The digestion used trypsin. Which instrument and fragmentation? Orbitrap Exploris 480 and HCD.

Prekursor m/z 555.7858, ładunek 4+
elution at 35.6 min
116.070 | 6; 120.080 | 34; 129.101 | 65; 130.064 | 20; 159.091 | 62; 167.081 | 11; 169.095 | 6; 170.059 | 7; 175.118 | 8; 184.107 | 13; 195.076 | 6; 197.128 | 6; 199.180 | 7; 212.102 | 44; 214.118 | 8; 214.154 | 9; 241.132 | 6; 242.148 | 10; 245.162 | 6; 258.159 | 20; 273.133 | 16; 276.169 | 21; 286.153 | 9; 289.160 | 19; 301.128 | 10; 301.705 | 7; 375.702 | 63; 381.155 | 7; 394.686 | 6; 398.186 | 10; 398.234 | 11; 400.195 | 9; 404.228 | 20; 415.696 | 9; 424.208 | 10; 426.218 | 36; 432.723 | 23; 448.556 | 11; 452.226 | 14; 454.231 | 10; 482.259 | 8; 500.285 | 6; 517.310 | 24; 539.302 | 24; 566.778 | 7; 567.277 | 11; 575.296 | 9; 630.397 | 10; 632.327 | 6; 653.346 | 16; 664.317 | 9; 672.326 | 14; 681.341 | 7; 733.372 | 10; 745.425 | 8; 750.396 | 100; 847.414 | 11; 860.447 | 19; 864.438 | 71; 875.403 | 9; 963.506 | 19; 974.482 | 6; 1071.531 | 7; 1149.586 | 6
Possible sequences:
- FKQLIDDPNWVNPNLHNR (98%)
Molecular formula: C100H150N30O28; Calculated mass: 2219.1236 Da; Precursor mass error: -4.3 ppm; Share of listed intensity explained: 75%; Backbone bonds with an ion: 15 of 17; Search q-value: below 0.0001; Neutral mass: 2219.114 Da; Order taken from the database: F1-K2, P8-N9
Explained peaks: 750.396 is y6 | 864.438 is y7 | 375.702 is y6^2 | 159.091 is imm. W | 212.102 is internal-PN | 426.218 is y3 | 120.080 is imm. F | 539.302 is y4 | 517.310 is b4 | 432.723 is y7^2 | 276.169 is b2 | 404.228 is b3 | 258.159 is b2-H2O | 963.506 is y8 | 860.447 is b7 | 289.160 is y2 | 273.133 is internal-NW-CO | 653.346 is y5 | 672.326 is y11-NH3^2 | 184.107 is internal-PN-CO | 847.414 is y7-NH3 | 630.397 is b5 | 733.372 is y6-NH3 | 301.128 is internal-NW | 424.208 is y7-NH3^2 | 454.231 is y11^3 | 242.148 is internal-QL | 575.296 is y9^2 | 214.154 is internal-QL-CO | 400.195 is internal-NWV | 286.153 is internal-WV | 175.118 is y1 | 482.259 is y8^2 | 745.425 is b6 | 214.118 is internal-VN | 566.778 is y9-NH3^2 | 1071.531 is b9 | 1149.586 is y9 | 500.285 is b4-NH3